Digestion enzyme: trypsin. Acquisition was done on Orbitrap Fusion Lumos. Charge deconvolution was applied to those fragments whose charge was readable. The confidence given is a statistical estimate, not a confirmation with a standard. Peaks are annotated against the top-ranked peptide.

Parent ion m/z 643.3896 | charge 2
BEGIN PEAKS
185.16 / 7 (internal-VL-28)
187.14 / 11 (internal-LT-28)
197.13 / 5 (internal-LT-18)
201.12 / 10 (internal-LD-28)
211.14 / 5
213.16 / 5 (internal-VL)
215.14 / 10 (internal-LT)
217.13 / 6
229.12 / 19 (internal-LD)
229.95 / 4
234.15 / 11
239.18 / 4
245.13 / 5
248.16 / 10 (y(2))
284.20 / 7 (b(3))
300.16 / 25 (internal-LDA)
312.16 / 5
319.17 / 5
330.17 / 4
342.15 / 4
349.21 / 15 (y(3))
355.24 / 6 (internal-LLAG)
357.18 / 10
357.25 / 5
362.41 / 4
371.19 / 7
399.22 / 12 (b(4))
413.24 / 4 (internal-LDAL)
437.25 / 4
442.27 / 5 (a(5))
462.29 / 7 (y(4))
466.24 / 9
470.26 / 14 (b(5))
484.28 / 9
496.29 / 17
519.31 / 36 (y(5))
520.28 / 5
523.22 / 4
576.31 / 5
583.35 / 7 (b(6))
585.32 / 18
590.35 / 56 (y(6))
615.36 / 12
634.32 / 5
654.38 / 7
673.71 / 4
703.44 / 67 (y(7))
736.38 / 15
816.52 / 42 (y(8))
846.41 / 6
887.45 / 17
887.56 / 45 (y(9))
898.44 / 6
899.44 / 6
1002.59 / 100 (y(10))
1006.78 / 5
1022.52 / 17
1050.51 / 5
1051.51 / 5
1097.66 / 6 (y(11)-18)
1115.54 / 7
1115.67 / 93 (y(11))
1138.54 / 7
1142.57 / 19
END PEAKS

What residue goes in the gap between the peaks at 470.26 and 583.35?
The distance between the peaks is 113.09, which fits the residue mass of leucine or isoleucine (L/I), 113.08.

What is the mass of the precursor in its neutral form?
Mass (neutral) 1284.765 Da, computed as (m/z − 1.00728) × 2.

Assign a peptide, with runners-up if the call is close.
AVLDALLAGLTTK
Posterior probability: 0.99

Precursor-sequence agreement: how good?
The theoretical m/z is 643.3899, which gives an error of -0.5 ppm.